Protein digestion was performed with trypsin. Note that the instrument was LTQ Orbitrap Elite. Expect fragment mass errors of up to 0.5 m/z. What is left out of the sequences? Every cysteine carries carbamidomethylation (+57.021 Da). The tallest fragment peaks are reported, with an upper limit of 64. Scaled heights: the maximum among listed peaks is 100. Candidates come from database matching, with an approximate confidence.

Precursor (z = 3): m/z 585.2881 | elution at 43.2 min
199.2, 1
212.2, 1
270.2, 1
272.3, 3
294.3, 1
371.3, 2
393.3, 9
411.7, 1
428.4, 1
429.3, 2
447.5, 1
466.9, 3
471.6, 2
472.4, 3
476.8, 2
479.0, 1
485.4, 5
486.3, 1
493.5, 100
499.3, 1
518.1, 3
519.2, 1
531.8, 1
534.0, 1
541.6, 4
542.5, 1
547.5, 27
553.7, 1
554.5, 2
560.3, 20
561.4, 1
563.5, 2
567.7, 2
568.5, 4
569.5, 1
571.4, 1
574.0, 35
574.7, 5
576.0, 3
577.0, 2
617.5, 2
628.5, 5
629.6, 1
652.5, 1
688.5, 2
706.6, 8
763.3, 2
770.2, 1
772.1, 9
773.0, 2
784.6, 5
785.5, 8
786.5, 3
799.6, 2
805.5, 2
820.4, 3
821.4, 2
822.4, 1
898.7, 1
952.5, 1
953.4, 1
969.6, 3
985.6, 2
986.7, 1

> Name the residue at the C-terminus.
R (arginine).

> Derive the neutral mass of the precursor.
With 1.00728 as the proton mass, (m/z − 1.00728) × 3 = 1752.842 Da.

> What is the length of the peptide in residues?
Peptide length = 14 residues.

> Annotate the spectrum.
y6(2+) = 393.3 | y7(2+) = 466.9 | y3-18 = 472.4 | b8(2+) = 485.4 | y13(3+) = 547.5 | y10(2+) = 628.5 | y5 = 688.5 | y11(2+) = 706.6 | y12(2+) = 772.1 | y6 = 785.5 | y6+i = 786.5 | b8 = 969.6

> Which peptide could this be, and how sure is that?
#1 NPMRPPEFPTPWER (firm)

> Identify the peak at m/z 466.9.
m/z: 466.9 | Ion: y7(2+) | Description: the last 7 residues (FPTPWER), charge 2+

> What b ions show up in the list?
b8.

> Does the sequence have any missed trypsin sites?
Missed sites: 0.

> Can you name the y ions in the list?
y5, y6, y7, y10, y11, y12 and y13.